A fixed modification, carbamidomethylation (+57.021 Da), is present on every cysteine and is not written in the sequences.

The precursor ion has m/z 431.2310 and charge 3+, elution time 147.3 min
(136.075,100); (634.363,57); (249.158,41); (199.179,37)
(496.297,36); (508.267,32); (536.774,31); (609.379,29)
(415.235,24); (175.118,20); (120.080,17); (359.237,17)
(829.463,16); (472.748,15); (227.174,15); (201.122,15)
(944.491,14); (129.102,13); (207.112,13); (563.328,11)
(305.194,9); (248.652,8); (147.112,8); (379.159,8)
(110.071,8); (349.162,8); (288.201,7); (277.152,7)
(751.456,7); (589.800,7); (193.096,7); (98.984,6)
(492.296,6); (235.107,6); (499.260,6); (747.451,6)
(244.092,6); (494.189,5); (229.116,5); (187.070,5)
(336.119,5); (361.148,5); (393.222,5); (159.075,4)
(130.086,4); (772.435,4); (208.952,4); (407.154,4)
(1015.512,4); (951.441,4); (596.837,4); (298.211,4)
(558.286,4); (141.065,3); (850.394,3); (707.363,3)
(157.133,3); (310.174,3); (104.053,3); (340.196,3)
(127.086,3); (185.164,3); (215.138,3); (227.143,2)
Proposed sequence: LYADGYLHALR
Conf.: 80%
Alternative assignments: LYADGYIHALR [10%]; IYADGYLHALR [10%]
Neutral mass: 1290.671 Da
Fragment matches under the best match: 110.071 -> imm. H | 136.075 -> imm. Y | 159.075 -> int. AD-CO | 175.118 -> y1 | 187.070 -> int. AD | 207.112 -> int. YA-CO | 235.107 -> int. YA | 244.092 -> int. ADG | 248.652 -> y4++ | 249.158 -> a2 | 277.152 -> b2 | 288.201 -> y2 | 305.194 -> y5++ | 336.119 -> int. DGY | 359.237 -> y3 | 407.154 -> int. YADG | 415.235 -> y7++ | 472.748 -> y8++ | 496.297 -> y4 | 499.260 -> y9-H2O++ | 508.267 -> y9++ | 589.800 -> y10++ | 609.379 -> y5 | 772.435 -> y6 | 829.463 -> y7 | 944.491 -> y8

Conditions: Sample details: organism: Synechococcus; treatment: cyanophage infection. Enzyme: trypsin. Measured on Q Exactive (HCD).